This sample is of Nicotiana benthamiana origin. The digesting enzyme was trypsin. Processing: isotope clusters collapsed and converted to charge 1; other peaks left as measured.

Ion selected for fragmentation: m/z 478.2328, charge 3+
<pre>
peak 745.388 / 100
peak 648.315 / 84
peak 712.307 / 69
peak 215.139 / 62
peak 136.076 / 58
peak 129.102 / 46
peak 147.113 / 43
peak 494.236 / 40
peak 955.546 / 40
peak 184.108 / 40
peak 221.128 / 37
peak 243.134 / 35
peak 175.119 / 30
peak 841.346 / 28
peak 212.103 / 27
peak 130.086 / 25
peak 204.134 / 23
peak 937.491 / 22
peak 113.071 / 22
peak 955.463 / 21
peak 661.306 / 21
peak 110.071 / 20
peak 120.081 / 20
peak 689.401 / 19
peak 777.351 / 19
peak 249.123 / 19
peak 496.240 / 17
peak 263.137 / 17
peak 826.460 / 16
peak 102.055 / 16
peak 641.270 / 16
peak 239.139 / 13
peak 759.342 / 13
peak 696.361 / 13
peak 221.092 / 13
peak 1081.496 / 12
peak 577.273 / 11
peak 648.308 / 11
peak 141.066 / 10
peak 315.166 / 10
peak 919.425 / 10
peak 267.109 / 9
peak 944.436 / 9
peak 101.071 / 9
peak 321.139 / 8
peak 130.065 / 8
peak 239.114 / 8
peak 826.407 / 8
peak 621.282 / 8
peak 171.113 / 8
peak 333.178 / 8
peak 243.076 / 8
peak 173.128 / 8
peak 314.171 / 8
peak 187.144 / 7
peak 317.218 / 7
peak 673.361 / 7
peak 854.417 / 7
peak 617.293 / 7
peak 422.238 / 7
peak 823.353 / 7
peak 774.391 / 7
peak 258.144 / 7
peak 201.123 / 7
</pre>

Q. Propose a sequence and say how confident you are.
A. LTHHGDLYYEGK 99%

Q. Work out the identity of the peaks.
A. 215.139 -> b2; 136.076 -> immonium Y; 129.102 -> y1-H2O; 147.113 -> y1; 130.086 -> y1-NH3; 204.134 -> y2; 661.306 -> b6; 110.071 -> immonium H; 496.240 -> y4; 102.055 -> immonium E; 1081.496 -> y9; 315.166 -> y3-H2O; 944.436 -> y8; 333.178 -> y3; 187.144 -> a2; 774.391 -> b7

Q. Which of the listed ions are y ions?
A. y1, y2, y3, y4, y8 and y9.

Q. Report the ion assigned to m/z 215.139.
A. The peak at m/z 215.139 is b2: the first 2 residues (LT), charge 1+.

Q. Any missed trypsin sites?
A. No, none.